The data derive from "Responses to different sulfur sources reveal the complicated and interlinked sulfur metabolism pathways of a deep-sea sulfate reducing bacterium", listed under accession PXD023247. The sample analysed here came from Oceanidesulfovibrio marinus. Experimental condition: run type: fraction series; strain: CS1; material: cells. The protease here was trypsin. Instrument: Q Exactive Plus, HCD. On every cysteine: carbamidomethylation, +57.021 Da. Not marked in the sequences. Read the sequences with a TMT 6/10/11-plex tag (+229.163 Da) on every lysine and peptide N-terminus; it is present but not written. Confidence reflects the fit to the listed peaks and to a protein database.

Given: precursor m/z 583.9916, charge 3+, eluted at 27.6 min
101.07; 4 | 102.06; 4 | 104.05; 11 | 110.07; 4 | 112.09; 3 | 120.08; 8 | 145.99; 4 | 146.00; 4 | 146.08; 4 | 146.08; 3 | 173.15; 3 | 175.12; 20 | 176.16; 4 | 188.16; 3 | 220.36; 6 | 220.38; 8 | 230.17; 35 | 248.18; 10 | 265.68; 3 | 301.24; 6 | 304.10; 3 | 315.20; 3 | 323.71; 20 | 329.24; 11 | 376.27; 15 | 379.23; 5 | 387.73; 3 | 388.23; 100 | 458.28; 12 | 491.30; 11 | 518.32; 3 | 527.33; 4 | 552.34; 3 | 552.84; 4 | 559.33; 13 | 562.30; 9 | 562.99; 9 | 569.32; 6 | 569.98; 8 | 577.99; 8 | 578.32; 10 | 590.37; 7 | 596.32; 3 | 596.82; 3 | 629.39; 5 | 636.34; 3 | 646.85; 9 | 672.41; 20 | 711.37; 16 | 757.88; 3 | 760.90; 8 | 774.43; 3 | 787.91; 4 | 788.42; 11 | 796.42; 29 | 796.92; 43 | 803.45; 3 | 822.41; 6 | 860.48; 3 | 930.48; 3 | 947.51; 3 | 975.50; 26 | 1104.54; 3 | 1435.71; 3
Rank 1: VETLMGDENKR (confidence 99%)
Chemical formula: C68[13C]8H130N18[15N]2O24S
Mass error: +1.9 ppm
Intensity explained: 58%
Source protein: Polyribonucleotide nucleotidyltransferase (pnp, A0ABX6NLN8)
Order not fixed by the main ion series: N9-K10
Interpreted peaks: 175.12 = y1; 323.71 = y3^2; 388.23 = y4^2; 947.51 = y6; 596.32 = y8^2; 646.85 = y9^2; 711.37 = y10^2; 329.24 = b1; 458.28 = b2; 559.33 = b3; 672.41 = b4; 803.45 = b5; 860.48 = b6; 975.50 = b7; 1104.54 = b8; 629.39 = y3-NH3; 315.20 = y3-NH3^2; 379.23 = y4-H2O^2; 930.48 = y6-NH3; 301.24 = a1; 577.99 = precursor-H2O^3; 304.10 = internal-MGD; 102.06 = immonium E; 104.05 = immonium M; 112.09 = immonium R-NH3; 230.17 = cleaved tag; 578.32 = precursor-H2O^3+i; 596.82 = y8^2+i